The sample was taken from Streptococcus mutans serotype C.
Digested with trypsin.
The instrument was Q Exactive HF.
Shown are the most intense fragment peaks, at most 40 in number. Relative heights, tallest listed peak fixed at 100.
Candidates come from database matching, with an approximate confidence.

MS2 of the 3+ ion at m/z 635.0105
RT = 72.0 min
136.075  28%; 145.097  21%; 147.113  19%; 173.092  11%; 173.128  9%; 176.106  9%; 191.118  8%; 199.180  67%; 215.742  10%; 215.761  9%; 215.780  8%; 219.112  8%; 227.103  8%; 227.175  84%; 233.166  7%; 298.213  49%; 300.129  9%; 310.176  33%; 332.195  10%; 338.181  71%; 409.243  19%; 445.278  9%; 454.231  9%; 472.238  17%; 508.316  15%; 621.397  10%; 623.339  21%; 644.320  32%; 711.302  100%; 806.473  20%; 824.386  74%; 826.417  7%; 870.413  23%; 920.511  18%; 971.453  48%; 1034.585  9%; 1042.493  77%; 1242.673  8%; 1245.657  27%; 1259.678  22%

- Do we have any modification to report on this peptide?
  Negative.

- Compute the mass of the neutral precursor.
  1902.010 Da, the result of (m/z minus 1.00728) times 3.

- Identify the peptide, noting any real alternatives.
  ATDDKLPEINNALVVYK
Confidence: secure, 99%

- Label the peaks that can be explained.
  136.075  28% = Y immonium; 145.097  21% = a(2); 147.113  19% = y(1); 173.092  11% = b(2); 173.128  9% = unassigned; 176.106  9% = unassigned; 191.118  8% = unassigned; 199.180  67% = unassigned; 215.742  10% = unassigned; 215.761  9% = unassigned; 215.780  8% = unassigned; 219.112  8% = unassigned; 227.103  8% = unassigned; 227.175  84% = unassigned; 233.166  7% = unassigned; 298.213  49% = unassigned; 300.129  9% = NNA internal; 310.176  33% = y(2); 332.195  10% = unassigned; 338.181  71% = unassigned; 409.243  19% = y(3); 445.278  9% = unassigned; 454.231  9% = PEIN internal; 472.238  17% = DDKL internal; 508.316  15% = y(4); 621.397  10% = y(5); 623.339  21% = unassigned; 644.320  32% = b(6); 711.302  100% = unassigned; 806.473  20% = y(7); 824.386  74% = unassigned; 826.417  7% = unassigned; 870.413  23% = b(8); 920.511  18% = y(8); 971.453  48% = unassigned; 1034.585  9% = unassigned; 1042.493  77% = unassigned; 1242.673  8% = y(11)-NH3; 1245.657  27% = unassigned; 1259.678  22% = y(11)

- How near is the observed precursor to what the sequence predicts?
  The m/z calculates to 635.0106, so the error is -0.1 ppm.

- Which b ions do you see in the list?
  b2, b6 and b8.

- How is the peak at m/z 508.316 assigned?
  mz=508.316; ion=y(4); description=the last 4 residues (VVYK), charge 1+